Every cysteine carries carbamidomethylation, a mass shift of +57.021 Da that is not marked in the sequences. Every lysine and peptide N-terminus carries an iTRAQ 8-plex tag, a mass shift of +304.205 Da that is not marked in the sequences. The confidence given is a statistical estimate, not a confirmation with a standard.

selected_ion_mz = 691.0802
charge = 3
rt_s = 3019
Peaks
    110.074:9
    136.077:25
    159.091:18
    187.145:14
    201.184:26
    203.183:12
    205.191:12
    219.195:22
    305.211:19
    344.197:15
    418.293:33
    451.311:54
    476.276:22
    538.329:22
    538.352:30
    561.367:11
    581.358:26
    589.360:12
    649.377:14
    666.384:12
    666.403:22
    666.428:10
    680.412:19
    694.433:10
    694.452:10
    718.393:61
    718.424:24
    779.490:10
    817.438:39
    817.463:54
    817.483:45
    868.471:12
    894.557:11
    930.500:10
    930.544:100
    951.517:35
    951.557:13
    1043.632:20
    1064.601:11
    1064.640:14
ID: GNLEVLLFTIQSK picked at isotope +1
Probability: 90%
Not ruled out: LYLQELITITQK, probability 5%
Elemental formula: C81[13C]14H160N22[15N]2O26
Matched intensity: 46%
Cleavages seen: 10 of 12
Stretches of unproven order: G1-N2, F8-T9
Peak labels (top candidate):
305.211  whole tag
451.311  y1
476.276  b2
538.352  y2
561.367  a3
589.360  b3
649.377  y3-NH3
666.403  y3
718.393  b4
779.490  y4
817.463  b5
930.544  b6
1043.632  b7

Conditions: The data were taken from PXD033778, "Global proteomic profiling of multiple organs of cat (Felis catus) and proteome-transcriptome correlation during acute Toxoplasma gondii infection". Organism(s): Felis catus. Sample conditions: time: 7 days post-infection. Proteins were subjected to digestion with trypsin. Instrument of acquisition: TripleTOF 5600.